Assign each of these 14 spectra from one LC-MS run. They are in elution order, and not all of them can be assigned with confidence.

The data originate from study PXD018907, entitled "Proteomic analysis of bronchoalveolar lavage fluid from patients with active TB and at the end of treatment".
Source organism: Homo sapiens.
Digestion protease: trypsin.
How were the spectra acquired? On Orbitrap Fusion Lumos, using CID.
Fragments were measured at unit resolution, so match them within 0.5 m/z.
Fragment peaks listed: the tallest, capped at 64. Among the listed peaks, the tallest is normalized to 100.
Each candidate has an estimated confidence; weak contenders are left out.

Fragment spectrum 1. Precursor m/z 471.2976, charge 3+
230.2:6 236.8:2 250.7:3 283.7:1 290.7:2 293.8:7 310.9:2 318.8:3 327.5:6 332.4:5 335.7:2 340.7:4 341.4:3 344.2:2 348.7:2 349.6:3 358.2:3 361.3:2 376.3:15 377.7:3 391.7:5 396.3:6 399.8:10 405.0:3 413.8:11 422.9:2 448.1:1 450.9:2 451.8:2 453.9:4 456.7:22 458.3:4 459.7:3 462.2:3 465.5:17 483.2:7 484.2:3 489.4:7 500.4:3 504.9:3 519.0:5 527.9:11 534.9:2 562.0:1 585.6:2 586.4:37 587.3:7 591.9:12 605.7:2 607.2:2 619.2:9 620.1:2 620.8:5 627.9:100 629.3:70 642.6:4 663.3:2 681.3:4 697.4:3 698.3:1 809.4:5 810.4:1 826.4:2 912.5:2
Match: [+229.1629]-NRPTQPLK[+229.1629] (prob. 99%)
Fragment annotation: 376.3 (y_1), 413.8 (b_5^2), 456.7 (y_6^2), 465.5 (prec-18^3), 489.4 (y_2), 500.4 (b_2), 519.0 (b_7^2), 534.9 (y_7^2), 586.4 (y_3), 587.3 (y_3 13C), 826.4 (b_5), 912.5 (y_6)

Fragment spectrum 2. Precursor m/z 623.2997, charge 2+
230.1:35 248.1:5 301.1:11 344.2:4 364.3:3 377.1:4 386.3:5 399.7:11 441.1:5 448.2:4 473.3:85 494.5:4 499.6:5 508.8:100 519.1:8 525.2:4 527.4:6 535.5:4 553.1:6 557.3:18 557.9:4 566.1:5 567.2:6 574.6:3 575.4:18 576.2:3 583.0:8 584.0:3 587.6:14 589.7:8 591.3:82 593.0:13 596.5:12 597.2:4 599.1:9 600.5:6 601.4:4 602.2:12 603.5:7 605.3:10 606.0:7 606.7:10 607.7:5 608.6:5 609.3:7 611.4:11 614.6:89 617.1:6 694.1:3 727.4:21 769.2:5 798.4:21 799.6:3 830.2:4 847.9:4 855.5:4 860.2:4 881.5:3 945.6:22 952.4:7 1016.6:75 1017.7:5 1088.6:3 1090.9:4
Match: [+229.1629]-SC[+57.0215]HLAM[+15.9949]APN (prob. 99%)
Fragment annotation: 230.1 (y_2), 301.1 (y_3), 399.7 (b_5^2), 448.2 (y_4), 473.3 (b_6^2), 508.8 (b_7^2), 519.1 (y_5), 557.3 (b_8^2), 596.5 (b_3-18), 614.6 (prec-18^2), 727.4 (b_4), 769.2 (y_7), 798.4 (b_5), 945.6 (b_6), 1016.6 (b_7), 1017.7 (b_7 13C)

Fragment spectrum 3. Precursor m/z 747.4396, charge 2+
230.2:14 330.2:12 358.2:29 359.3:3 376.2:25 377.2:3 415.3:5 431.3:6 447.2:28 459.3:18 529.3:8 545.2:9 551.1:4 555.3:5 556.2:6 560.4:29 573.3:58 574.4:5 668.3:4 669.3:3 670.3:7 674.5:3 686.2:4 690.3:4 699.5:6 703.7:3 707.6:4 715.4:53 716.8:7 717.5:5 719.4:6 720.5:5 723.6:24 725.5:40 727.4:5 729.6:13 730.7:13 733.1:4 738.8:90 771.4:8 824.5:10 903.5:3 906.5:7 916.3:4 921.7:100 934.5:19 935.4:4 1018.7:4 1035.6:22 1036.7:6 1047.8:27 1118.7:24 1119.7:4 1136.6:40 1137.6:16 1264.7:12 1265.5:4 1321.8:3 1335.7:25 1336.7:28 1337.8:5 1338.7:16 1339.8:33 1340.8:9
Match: [+229.1629]-QTNPTYLAK[+229.1629] (prob. 99%)
Fragment annotation: 330.2 (a_1), 358.2 (b_1), 376.2 (y_1), 377.2 (y_1 13C), 431.3 (a_2), 447.2 (y_2), 459.3 (b_2), 545.2 (a_3), 555.3 (b_3-18), 556.2 (b_3-17), 560.4 (y_3), 573.3 (b_3), 574.4 (b_3 13C), 670.3 (b_4), 723.6 (y_4), 738.8 (prec-18^2), 771.4 (b_5), 824.5 (y_5), 903.5 (y_6-18), 906.5 (a_6), 921.7 (y_6), 934.5 (b_6), 935.4 (b_6 13C), 1018.7 (y_7-17), 1035.6 (y_7), 1036.7 (y_7 13C), 1047.8 (b_7), 1118.7 (b_8), 1136.6 (y_8), 1137.6 (y_8 13C)

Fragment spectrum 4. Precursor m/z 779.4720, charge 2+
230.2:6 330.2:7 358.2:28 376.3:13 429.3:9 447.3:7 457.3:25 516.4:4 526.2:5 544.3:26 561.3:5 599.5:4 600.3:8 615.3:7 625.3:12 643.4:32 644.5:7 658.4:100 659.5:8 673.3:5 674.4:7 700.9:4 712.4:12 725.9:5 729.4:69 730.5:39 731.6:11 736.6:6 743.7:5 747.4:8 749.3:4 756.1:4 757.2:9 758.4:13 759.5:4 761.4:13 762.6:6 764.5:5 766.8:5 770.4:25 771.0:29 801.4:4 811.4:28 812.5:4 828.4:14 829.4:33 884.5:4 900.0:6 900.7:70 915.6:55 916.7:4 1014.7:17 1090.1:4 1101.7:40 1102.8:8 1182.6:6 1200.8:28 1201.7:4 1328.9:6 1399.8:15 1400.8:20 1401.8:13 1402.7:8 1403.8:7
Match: [+229.1629]-QVSVSVAPNAK[+229.1629] (prob. 99%)
Fragment annotation: 330.2 (a_1), 358.2 (b_1), 376.3 (y_1), 429.3 (a_2 or y_2-18), 447.3 (y_2), 457.3 (b_2), 516.4 (a_3), 526.2 (b_3-18), 544.3 (b_3), 561.3 (y_3), 615.3 (a_4), 625.3 (b_4-18), 643.4 (b_4), 644.5 (b_4 13C), 658.4 (y_4), 659.5 (y_4 13C), 712.4 (b_5-18 or y_5-17), 729.4 (y_5), 770.4 (prec-18^2), 801.4 (a_6), 811.4 (b_6-18 or y_6-17), 828.4 (y_6), 829.4 (b_6), 900.7 (b_7), 915.6 (y_7), 916.7 (y_7 13C), 1014.7 (y_8), 1101.7 (y_9), 1102.8 (y_9 13C), 1200.8 (y_10), 1201.7 (y_10 13C)

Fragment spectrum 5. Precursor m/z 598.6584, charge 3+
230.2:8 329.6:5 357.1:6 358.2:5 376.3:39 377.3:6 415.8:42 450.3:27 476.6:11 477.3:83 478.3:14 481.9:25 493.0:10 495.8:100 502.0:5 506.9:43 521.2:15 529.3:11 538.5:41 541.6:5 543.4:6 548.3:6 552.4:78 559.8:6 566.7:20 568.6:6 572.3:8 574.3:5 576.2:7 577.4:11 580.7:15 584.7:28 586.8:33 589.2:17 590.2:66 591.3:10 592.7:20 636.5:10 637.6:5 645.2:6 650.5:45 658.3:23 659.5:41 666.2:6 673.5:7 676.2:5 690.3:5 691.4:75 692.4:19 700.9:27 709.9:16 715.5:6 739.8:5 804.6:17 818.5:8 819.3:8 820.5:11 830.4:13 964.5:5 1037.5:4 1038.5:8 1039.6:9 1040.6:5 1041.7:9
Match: [+229.1629]-SGFHGDC[+57.0215]LTLTK[+229.1629] (prob. 99%)
Fragment annotation: 329.6 (b_4^2), 376.3 (y_1), 377.3 (y_1 13C), 415.8 (b_6^2), 477.3 (y_2), 478.3 (y_2 13C), 495.8 (b_7^2), 521.2 (b_3), 552.4 (b_8^2), 559.8 (y_8-18^2), 572.3 (y_3-18), 590.2 (y_3), 591.3 (y_3 13C), 592.7 (prec-18^3), 650.5 (b_10-18^2), 658.3 (b_4), 659.5 (b_10^2), 673.5 (y_4-18), 691.4 (y_4), 692.4 (y_4 13C), 700.9 (b_11-18^2), 709.9 (b_11^2), 715.5 (b_5), 739.8 (y_11^2), 804.6 (y_5), 830.4 (b_6), 964.5 (y_6)

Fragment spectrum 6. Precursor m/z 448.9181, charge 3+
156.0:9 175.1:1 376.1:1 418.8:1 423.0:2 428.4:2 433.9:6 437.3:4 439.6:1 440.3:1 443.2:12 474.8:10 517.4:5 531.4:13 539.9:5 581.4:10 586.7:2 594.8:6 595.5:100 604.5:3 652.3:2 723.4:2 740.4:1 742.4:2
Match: [+229.1629]-RLGMFNIQH (prob. 40%)
Fragment annotation: 156.0 (y_1), 443.2 (prec-18^3), 474.8 (b_6^2), 531.4 (b_7^2), 595.5 (b_8^2)

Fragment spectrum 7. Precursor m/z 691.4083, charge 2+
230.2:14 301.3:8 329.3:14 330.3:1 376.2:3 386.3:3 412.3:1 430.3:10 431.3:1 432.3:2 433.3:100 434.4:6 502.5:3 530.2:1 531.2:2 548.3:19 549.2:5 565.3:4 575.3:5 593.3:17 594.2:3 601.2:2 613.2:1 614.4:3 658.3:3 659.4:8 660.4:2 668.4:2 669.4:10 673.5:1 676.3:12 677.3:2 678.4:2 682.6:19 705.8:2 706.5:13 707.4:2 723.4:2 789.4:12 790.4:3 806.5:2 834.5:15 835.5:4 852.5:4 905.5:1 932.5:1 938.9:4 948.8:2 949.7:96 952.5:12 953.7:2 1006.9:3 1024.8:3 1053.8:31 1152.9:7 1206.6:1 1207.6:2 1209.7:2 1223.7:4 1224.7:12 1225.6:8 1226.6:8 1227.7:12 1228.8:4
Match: [+229.1629]-VTYLQN[+0.9840]GK[+229.1629] (prob. 99%)
Fragment annotation: 301.3 (a_1), 329.3 (b_1), 376.2 (y_1), 412.3 (b_2-18), 430.3 (b_2), 431.3 (b_2 13C), 433.3 (y_2), 434.4 (y_2 13C), 548.3 (y_3), 549.2 (y_3 13C), 565.3 (a_3), 575.3 (b_3-18), 593.3 (b_3), 594.2 (b_3 13C), 658.3 (y_4-18), 659.4 (y_4-17), 660.4 (y_4-17 13C), 676.3 (y_4), 677.3 (y_4 13C), 678.4 (a_4), 682.6 (prec-18^2), 706.5 (b_4), 707.4 (b_4 13C), 789.4 (y_5), 790.4 (y_5 13C), 806.5 (a_5), 834.5 (b_5), 835.5 (b_5 13C), 952.5 (y_6), 953.7 (y_6 13C), 1053.8 (y_7)

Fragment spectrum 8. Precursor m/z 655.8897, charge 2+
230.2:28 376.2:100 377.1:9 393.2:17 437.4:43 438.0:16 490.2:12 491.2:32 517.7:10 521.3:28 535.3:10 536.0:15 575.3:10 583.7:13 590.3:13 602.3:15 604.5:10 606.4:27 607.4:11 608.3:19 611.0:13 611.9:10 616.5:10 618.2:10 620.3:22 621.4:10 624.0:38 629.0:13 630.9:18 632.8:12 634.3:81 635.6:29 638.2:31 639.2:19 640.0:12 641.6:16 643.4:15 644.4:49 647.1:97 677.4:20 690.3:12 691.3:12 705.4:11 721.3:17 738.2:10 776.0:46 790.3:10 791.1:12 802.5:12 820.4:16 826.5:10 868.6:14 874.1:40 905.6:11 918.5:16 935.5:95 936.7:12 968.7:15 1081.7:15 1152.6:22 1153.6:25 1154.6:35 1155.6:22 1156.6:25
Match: [+229.1629]-YQISVN[+0.9840]K[+229.1629] (prob. 99%)
Fragment annotation: 376.2 (y_1), 377.1 (y_1 13C), 393.2 (b_1), 491.2 (y_2), 521.3 (b_2), 590.3 (y_3), 606.4 (a_3), 634.3 (b_3), 647.1 (prec-18^2), 677.4 (y_4), 721.3 (b_4), 790.3 (y_5), 802.5 (b_5-18), 820.4 (b_5), 918.5 (y_6), 935.5 (b_6)

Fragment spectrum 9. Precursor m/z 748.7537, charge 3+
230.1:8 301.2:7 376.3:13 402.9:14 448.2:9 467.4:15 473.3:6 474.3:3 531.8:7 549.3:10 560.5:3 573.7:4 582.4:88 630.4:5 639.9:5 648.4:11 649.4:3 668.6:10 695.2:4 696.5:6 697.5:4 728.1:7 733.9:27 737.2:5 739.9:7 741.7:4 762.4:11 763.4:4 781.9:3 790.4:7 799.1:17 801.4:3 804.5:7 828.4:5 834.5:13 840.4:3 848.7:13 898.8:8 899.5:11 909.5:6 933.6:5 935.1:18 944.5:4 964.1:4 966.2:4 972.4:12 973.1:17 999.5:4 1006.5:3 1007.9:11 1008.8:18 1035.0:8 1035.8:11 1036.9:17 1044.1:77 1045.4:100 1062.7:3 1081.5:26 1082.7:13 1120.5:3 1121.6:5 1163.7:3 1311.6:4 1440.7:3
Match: [+229.1629]-AFTVNFGDTEEAK[+229.1629]K[+229.1629] (prob. 99%)
Fragment annotation: 301.2 (b_1), 376.3 (y_1), 402.9 (y_3^2), 448.2 (b_2), 467.4 (y_4^2), 531.8 (y_5^2), 549.3 (b_3), 582.4 (y_6^2), 630.4 (b_4-18), 639.9 (y_7^2), 648.4 (b_4), 649.4 (b_4 13C), 668.6 (y_8^2), 762.4 (b_5), 763.4 (b_5 13C), 799.1 (y_10^2), 804.5 (y_3), 848.7 (y_11^2), 899.5 (y_12^2), 909.5 (b_6), 933.6 (y_4), 935.1 (b_13^2), 972.4 (y_13^2), 1062.7 (y_5), 1081.5 (b_8), 1082.7 (b_8 13C), 1163.7 (y_6), 1311.6 (b_10), 1440.7 (b_11)

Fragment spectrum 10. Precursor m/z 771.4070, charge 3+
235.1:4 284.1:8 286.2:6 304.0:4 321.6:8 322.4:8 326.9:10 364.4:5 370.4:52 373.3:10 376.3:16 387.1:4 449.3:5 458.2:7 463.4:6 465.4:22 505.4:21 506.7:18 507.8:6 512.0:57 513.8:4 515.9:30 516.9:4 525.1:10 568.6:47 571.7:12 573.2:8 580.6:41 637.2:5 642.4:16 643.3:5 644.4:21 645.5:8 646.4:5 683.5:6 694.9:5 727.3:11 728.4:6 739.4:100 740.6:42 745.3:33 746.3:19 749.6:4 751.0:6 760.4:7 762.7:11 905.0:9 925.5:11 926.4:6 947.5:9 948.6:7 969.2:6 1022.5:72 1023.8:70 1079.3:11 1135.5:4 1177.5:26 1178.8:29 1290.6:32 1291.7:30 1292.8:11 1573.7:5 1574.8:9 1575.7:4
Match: [+229.1629]-SGAQATW[+15.9949]TELPWPHEK[+229.1629] (prob. 90%)
Fragment annotation: 321.6 (y_3^2), 370.4 (y_4^2), 373.3 (b_6^2), 376.3 (y_1), 463.4 (y_5^2), 505.4 (y_2), 512.0 (y_6^2), 515.9 (b_8-18^2), 525.1 (b_8^2), 568.6 (y_7^2), 573.2 (b_4), 580.6 (y_12^3 or b_9-18^2), 642.4 (y_3), 643.3 (y_3 13C), 644.4 (b_5), 645.5 (b_5 13C), 683.5 (y_9^2), 727.3 (b_6-18), 739.4 (y_4), 740.6 (y_4 13C), 745.3 (b_6), 746.3 (b_6 13C), 925.5 (y_5), 926.4 (y_5 13C), 947.5 (b_7), 948.6 (b_7 13C), 969.2 (b_15^2), 1022.5 (y_6), 1135.5 (y_7), 1177.5 (b_9), 1290.6 (b_10), 1291.7 (b_10 13C), 1573.7 (b_12)

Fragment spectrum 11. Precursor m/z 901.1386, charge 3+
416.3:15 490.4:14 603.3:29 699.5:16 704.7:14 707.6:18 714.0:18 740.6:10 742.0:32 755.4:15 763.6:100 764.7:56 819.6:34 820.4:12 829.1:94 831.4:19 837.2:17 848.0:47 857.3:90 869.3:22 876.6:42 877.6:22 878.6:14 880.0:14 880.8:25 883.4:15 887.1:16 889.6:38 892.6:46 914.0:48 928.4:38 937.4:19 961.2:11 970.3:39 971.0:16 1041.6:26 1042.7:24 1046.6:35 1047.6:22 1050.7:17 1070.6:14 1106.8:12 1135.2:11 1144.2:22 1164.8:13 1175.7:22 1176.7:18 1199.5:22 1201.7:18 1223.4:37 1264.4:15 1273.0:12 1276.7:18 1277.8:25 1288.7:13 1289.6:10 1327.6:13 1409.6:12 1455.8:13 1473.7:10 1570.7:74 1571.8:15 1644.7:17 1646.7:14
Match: [+229.1629]-ADLGQDVIC[+57.0215]SHTEGLIC[+57.0215]LNK[+229.1629] (prob. 99%)
Fragment annotation: 416.3 (b_2), 490.4 (y_2), 603.3 (y_3), 707.6 (y_10^2), 763.6 (y_4), 764.7 (y_4 13C), 819.6 (b_13-18^2), 831.4 (y_12^2), 848.0 (b_14-18^2), 857.3 (b_14^2), 876.6 (y_5), 877.6 (y_5 13C), 928.4 (b_7), 937.4 (y_14^2), 961.2 (b_16-18^2), 970.3 (b_16^2), 1041.6 (b_8), 1046.6 (y_7), 1047.6 (y_7 13C), 1106.8 (b_18^2), 1175.7 (y_8), 1176.7 (y_8 13C), 1201.7 (b_9), 1276.7 (y_9), 1288.7 (b_10), 1289.6 (b_10 13C)

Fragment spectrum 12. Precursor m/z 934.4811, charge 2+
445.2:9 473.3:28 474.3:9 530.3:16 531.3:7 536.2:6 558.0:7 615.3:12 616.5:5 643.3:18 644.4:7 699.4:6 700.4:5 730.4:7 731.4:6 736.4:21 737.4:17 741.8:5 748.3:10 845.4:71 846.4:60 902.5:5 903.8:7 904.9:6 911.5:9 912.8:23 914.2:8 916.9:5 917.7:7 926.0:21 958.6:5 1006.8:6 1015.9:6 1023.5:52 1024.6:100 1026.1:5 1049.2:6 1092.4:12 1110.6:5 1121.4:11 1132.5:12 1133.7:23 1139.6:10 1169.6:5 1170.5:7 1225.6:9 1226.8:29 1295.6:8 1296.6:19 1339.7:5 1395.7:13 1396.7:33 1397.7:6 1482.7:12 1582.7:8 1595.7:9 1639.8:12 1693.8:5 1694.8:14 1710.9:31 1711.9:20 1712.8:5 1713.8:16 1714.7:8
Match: [+229.1629]-GWGISDGTEYWIVR (prob. 99%)
Fragment annotation: 445.2 (a_2), 473.3 (b_2), 474.3 (b_2 13C), 530.3 (b_3), 531.3 (b_3 13C), 643.3 (b_4), 644.4 (b_4 13C), 730.4 (b_5), 736.4 (y_5), 845.4 (b_6), 902.5 (b_7), 1023.5 (y_8), 1132.5 (b_9), 1225.6 (y_10), 1295.6 (b_10), 1395.7 (y_12), 1693.8 (b_13)

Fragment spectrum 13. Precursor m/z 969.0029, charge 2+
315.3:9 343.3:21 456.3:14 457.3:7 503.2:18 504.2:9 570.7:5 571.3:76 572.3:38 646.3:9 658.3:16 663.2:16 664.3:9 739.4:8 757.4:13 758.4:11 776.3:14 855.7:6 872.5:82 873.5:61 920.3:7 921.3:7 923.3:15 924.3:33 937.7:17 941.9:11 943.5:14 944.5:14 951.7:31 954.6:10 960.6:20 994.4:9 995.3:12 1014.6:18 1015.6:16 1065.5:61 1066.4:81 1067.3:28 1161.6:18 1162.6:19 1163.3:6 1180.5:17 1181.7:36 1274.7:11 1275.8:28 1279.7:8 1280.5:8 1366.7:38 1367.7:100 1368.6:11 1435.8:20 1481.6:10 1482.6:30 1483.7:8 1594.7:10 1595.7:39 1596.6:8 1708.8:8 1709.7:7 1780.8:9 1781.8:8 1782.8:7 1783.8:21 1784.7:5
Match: [+229.1629]-ILDSVDAAFIC[+57.0215]PGSSR (prob. 99%)
Fragment annotation: 315.3 (a_1), 343.3 (b_1), 456.3 (b_2), 503.2 (y_5), 571.3 (b_3), 572.3 (b_3 13C), 646.3 (y_6-17), 658.3 (b_4), 663.2 (y_6), 664.3 (y_6 13C), 739.4 (b_5-18), 757.4 (b_5), 776.3 (y_7), 872.5 (b_6), 923.3 (y_8), 943.5 (b_7), 994.4 (y_9), 1014.6 (b_8), 1065.5 (y_10), 1161.6 (b_9), 1180.5 (y_11), 1274.7 (b_10), 1279.7 (y_12), 1366.7 (y_13), 1481.6 (y_14), 1594.7 (y_15)

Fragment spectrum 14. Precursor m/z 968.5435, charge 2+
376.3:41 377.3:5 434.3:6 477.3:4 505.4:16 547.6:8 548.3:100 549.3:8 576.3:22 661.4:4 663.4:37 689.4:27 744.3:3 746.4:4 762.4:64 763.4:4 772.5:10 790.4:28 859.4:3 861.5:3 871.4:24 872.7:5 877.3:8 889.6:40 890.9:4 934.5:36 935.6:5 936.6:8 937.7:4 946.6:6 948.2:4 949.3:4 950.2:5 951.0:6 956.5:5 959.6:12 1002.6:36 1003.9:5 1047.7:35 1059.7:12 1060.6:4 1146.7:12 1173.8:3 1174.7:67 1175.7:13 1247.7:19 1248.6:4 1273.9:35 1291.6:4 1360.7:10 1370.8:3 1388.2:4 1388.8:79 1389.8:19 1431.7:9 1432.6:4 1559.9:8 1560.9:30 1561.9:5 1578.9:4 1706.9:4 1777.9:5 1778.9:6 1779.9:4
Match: [+229.1629]-FGAALTVLGDVN[+0.9840]GDK[+229.1629] (prob. 99%)
Fragment annotation: 376.3 (y_1), 377.3 (b_1), 434.3 (b_2), 477.3 (a_3), 505.4 (b_3), 548.3 (y_3), 549.3 (y_3 13C), 576.3 (b_4), 661.4 (a_5), 663.4 (y_4), 689.4 (b_5), 762.4 (y_5), 763.4 (y_5 13C), 772.5 (b_6-18), 790.4 (b_6), 859.4 (y_6-18), 861.5 (a_7), 871.4 (b_7-18), 877.3 (y_6), 889.6 (b_7), 934.5 (y_7), 935.6 (y_7 13C), 959.6 (prec-18^2), 1002.6 (b_8), 1047.7 (y_8), 1059.7 (b_9), 1060.6 (b_9 13C), 1146.7 (y_9), 1174.7 (b_10), 1175.7 (b_10 13C), 1247.7 (y_10), 1248.6 (y_10 13C), 1273.9 (b_11), 1360.7 (y_11), 1370.8 (b_12-18), 1388.8 (b_12), 1389.8 (b_12 13C), 1431.7 (y_12), 1432.6 (y_12 13C), 1559.9 (y_14), 1560.9 (b_14), 1561.9 (b_14 13C)